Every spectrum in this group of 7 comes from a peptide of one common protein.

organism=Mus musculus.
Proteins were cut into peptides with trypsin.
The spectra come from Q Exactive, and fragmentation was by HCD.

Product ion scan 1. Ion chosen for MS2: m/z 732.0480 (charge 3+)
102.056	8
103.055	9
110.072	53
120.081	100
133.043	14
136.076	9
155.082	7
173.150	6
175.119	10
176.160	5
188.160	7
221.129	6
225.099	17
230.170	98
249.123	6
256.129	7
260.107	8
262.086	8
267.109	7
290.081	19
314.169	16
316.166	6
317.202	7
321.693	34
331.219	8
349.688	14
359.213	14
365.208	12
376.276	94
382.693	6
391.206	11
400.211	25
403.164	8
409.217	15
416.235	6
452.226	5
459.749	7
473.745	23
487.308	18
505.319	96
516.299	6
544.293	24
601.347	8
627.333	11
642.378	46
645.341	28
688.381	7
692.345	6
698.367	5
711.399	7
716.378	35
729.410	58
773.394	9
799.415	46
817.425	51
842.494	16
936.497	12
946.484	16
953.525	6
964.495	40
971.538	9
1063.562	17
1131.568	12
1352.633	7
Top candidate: (tmt)-EGQTATFVC(cam)ELSHEK(tmt), 0.99
Ion assignments: y1 (376.276) | y2 (505.319) | y3 (642.378) | y3++ (321.693) | y4 (729.410) | y4++ (365.208) | y5 (842.494) | y6 (971.538) | y7 (1131.568) | b1 (359.213) | b2 (416.235) | b3 (544.293) | b4 (645.341) | b5 (716.378) | b6 (817.425) | b7 (964.495) | b8 (1063.562) | b10 (1352.633) | y2-H2O (487.308) | y4-H2O (711.399) | y6-H2O (953.525) | b4-H2O (627.333) | b5-H2O (698.367) | b6-H2O (799.415) | b7-H2O (946.484) | a1 (331.219) | a3 (516.299) | a5 (688.381) | a7 (936.497) | int TF-CO (221.129) | int SH (225.099) | int TF (249.123) | int VC(cam) (260.107) | int C(cam)E-CO (262.086) | int HE (267.109) | int C(cam)E (290.081) | int C(cam)EL (403.164) | E immonium (102.056) | H immonium (110.072) | F immonium (120.081) | C(cam) immonium (133.043) | cleaved tag (230.170)

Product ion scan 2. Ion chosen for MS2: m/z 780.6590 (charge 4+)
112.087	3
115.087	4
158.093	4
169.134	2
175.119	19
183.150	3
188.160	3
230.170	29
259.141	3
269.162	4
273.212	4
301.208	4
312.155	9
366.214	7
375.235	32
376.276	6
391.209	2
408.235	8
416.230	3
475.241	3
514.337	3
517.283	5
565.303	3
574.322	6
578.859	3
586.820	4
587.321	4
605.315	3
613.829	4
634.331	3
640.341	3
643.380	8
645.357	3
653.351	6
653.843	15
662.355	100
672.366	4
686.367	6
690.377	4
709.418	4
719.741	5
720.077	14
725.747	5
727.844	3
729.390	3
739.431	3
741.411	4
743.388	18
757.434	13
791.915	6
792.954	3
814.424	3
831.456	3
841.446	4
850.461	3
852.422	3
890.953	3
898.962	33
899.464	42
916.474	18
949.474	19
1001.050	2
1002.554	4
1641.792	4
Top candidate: (tmt)-ASEASRPIMAQNPVDPPGRPEVTDVTR, 0.99
Ion assignments: y1 (175.119) | y3 (375.235) | y6 (690.377) | y8 (916.474) | y10++ (565.303) | y11++ (613.829) | y12++ (662.355) | b1 (301.208) | b3 (517.283) | b6 (831.456) | b6++ (416.230) | b9++ (586.820) | b11++ (686.367) | b12++ (743.388) | b13++ (791.915) | b14++ (841.446) | b15++ (898.962) | y1-NH3 (158.093) | y2-NH3 (259.141) | y6-H2O (672.366) | y11-NH3++ (605.315) | y12-H2O++ (653.351) | y12-NH3++ (653.843) | b6-NH3 (814.424) | a1 (273.212) | int PVD (312.155) | int PPGR (408.235) | int PPGRPE (634.331) | R-NH3 immonium (112.087) | cleaved tag (230.170) | b9++ iso1 (587.321) | b15++ iso1 (899.464)

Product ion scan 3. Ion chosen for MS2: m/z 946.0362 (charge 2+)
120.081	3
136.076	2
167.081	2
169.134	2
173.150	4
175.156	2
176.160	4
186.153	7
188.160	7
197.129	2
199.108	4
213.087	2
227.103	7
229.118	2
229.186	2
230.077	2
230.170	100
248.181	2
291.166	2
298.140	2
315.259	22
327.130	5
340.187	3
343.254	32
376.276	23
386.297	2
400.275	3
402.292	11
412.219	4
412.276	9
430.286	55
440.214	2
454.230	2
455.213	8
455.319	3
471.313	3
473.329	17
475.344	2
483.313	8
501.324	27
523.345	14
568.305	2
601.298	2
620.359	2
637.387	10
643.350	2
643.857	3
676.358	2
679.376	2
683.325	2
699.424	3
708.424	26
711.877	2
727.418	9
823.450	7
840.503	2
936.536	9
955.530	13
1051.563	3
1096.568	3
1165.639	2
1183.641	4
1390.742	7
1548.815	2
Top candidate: (tmt)-LSAPELDIDANFK(tmt), 0.99
Ion assignments: y1 (376.276) | y2 (523.345) | y3 (637.387) | y4 (708.424) | y5 (823.450) | y6 (936.536) | y7 (1051.563) | y10 (1390.742) | y12 (1548.815) | b1 (343.254) | b2 (430.286) | b3 (501.324) | b5 (727.418) | b6 (840.503) | b7 (955.530) | b9 (1183.641) | y3-NH3 (620.359) | b2-H2O (412.276) | b3-H2O (483.313) | b9-H2O (1165.639) | a1 (315.259) | a2 (402.292) | a3 (473.329) | a5 (699.424) | int PE-CO (199.108) | int PE (227.103) | int LD (229.118) | int APE (298.140) | int PEL (340.187) | int PELD (455.213) | int PELDID (683.325) | F immonium (120.081) | cleaved tag (230.170)

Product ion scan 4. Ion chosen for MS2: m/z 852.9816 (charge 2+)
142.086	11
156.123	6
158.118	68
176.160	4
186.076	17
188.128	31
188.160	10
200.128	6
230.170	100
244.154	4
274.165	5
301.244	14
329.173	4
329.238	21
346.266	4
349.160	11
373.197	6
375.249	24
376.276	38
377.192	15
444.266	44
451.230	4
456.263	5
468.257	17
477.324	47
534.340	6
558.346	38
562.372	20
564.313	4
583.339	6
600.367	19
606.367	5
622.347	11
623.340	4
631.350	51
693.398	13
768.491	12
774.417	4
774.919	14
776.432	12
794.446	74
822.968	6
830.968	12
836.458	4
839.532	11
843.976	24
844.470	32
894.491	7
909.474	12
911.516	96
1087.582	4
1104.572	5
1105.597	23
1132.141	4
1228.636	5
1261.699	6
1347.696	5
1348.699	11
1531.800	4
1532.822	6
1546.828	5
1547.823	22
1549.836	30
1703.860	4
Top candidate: (tmt)-VDRPVDTSETK(tmt), 0.99
Ion assignments: y1 (376.276) | y2 (477.324) | y3 (606.367) | y4 (693.398) | y5 (794.446) | y6 (909.474) | y8 (1105.597) | y9 (1261.699) | y9++ (631.350) | b1 (329.238) | b2 (444.266) | b3 (600.367) | b6 (911.516) | b6++ (456.263) | b9 (1228.636) | y5-H2O (776.432) | y8-H2O (1087.582) | y9-H2O++ (622.347) | b3-NH3 (583.339) | b6-NH3 (894.491) | a1 (301.244) | p-H2O++ (843.976) | p-NH3++ (844.470) | int DRPV (468.257) | cleaved tag (230.170)

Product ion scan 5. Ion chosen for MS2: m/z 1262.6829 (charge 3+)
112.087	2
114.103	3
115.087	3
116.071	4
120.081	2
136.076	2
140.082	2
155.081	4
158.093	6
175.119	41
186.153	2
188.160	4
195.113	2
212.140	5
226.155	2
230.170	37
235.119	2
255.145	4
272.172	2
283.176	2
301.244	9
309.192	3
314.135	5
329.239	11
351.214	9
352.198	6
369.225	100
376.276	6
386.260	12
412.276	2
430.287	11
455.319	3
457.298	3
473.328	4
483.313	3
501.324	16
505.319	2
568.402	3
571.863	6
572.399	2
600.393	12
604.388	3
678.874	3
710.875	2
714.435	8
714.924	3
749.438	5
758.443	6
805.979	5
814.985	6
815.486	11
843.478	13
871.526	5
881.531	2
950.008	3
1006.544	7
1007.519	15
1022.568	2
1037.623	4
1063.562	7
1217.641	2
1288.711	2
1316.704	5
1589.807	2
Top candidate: (tmt)-VTAVNEYGPGVPTDIPK(tmt)PVLASDPLSEPDPPR, 0.99
Ion assignments: y1 (175.119) | y2 (272.172) | y3 (369.225) | y9 (1007.519) | y15 (1589.807) | y17++ (1022.568) | b1 (329.239) | b2 (430.287) | b3 (501.324) | b4 (600.393) | b5 (714.435) | b6 (843.478) | b7 (1006.544) | b8 (1063.562) | b10 (1217.641) | b11 (1316.704) | y1-NH3 (158.093) | y2-NH3 (255.145) | y3-H2O (351.214) | y3-NH3 (352.198) | b2-H2O (412.276) | b3-H2O (483.313) | a1 (301.244) | a3 (473.328) | a4 (572.399) | a6 (815.486) | a11 (1288.711) | int GP (155.081) | int PP (195.113) | int PTD (314.135) | int PK(tmt) (455.319) | int IPK(tmt) (568.402) | int PTDIPK(tmt) (881.531) | R-NH3 immonium (112.087) | Y immonium (136.076) | cleaved tag (230.170)

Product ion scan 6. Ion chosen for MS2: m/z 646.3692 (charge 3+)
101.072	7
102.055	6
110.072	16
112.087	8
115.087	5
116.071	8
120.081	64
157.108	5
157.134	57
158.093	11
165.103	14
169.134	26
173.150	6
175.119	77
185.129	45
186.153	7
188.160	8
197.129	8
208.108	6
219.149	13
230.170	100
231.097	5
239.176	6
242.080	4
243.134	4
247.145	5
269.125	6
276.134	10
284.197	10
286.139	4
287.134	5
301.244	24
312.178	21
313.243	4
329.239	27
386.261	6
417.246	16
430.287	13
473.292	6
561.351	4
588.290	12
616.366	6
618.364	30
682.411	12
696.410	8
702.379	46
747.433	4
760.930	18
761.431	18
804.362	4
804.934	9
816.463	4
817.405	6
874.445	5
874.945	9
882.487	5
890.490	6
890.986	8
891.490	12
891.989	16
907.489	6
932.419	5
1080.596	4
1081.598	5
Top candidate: (tmt)-VTWFK(tmt)DGVEIER, 0.99
Ion assignments: y1 (175.119) | y3 (417.246) | y6 (702.379) | y7 (817.405) | y11++ (804.934) | b1 (329.239) | b2 (430.287) | b3 (616.366) | b6++ (618.364) | b8++ (696.410) | b9++ (760.930) | y1-H2O (157.108) | y1-NH3 (158.093) | y2-NH3 (287.134) | a1 (301.244) | int GVE (286.139) | E immonium (102.055) | R-NH3 immonium (112.087) | F immonium (120.081) | cleaved tag (230.170) | b9++ iso1 (761.431)

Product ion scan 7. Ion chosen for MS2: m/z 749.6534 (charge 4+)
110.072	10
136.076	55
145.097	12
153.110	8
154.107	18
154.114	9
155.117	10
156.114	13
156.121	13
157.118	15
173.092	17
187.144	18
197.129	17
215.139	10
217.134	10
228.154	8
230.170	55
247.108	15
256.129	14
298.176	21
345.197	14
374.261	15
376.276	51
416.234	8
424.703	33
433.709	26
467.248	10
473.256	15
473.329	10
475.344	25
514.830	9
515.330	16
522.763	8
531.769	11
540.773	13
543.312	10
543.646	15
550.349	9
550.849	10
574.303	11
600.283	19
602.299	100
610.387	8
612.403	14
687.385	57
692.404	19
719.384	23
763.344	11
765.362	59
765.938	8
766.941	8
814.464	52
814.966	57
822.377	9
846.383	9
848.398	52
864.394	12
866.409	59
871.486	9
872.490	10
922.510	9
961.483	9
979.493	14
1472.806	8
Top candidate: (tmt)-DAGEYTITATNPFGTK(tmt)EEHVK(tmt), 0.99
Ion assignments: y1 (376.276) | y2 (475.344) | y3 (612.403) | y9++ (766.941) | y11++ (872.490) | b1 (345.197) | b2 (416.234) | b3 (473.256) | b4 (602.299) | b5 (765.362) | b6 (866.409) | b7 (979.493) | b6-H2O (848.398) | b7-H2O (961.483) | a4 (574.303) | H immonium (110.072) | Y immonium (136.076) | cleaved tag (230.170)

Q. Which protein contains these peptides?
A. Titin (Ttn, A2ASS6).